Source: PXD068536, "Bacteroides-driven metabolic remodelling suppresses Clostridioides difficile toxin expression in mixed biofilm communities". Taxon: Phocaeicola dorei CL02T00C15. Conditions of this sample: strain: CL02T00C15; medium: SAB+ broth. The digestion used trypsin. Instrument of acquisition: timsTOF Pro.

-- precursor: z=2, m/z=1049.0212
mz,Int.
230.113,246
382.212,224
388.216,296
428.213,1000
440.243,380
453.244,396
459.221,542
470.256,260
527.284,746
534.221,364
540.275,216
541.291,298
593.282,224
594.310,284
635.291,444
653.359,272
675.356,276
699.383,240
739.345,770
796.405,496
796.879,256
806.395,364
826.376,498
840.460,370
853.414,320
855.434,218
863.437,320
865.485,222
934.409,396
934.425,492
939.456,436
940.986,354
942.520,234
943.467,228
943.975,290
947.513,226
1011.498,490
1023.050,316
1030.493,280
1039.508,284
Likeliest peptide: AATQSPDQVLFLSGM[Oxidation]FPSGK
Assignment confidence: 90%
Other contenders: -
Elemental formula: C93H145N23O30S; Monoisotopic mass: 2096.0248 Da; Error: +1.4 ppm; Backbone bonds with an ion: 7 of 19; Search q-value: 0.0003; Stretches of unproven order: A1-Q4, P6-L10, G14-F16, P17-K20
Ions assigned: 388.216 [y4], 459.221 [b5], 739.345 [y7], 826.376 [y8], 863.437 [y16++], 939.456 [y9], 1011.498 [b10]